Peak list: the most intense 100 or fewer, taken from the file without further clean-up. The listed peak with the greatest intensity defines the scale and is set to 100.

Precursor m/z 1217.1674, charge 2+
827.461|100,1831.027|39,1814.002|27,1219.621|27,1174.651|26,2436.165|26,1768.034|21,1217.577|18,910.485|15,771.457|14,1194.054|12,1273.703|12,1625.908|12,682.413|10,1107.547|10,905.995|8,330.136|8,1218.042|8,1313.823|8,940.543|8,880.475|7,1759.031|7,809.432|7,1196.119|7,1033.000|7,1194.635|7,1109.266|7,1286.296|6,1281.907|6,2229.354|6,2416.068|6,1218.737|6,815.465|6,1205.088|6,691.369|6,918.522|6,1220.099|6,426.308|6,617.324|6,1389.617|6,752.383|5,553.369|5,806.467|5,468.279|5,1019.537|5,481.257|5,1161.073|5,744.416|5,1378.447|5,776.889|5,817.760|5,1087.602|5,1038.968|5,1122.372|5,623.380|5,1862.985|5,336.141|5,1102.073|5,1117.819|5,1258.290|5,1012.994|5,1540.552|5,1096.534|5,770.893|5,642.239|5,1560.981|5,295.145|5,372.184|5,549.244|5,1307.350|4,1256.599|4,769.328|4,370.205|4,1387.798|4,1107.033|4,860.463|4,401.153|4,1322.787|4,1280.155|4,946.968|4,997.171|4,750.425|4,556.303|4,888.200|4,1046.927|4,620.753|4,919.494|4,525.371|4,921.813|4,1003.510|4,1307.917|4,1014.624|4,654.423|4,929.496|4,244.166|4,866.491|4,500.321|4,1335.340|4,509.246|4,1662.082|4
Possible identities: {"LVQLVEDYSLVSFIPLNIQDK": "probable"}
Theoretical neutral mass: 2432.3203 Da
Precursor mass error: -0.0 ppm
Matched intensity: 23%
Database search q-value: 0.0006
Source protein: GPN-loop GTPase 2 (Gpn2, Q8VEJ1)
Species: Mus musculus
Measured neutral mass: 2432.320 Da
Identified fragments: 372.184 is y3-H2O; 525.371 is a5; 553.369 is b5; 617.324 is y5; 682.413 is b6; 827.461 is y7; 940.543 is y8; 1087.602 is y9; 1102.073 is y19-H2O 2+; 1174.651 is y10; 1273.703 is y11

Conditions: The sample derives from Mus musculus. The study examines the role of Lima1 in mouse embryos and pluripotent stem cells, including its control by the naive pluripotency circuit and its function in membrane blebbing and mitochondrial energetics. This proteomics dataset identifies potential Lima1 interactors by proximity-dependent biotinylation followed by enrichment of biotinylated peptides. Recorded for this sample: treatment: proximity-dependent biotinylation of Lima1 interactors; extract: anti-biotin antibody enrichment of biotinylated peptides. The proteins underwent trypsin digestion. These spectra were measured on timsTOF Pro. These are deconvoluted peaks, so an ion of higher charge, the precursor included, can appear at its 1+ m/z.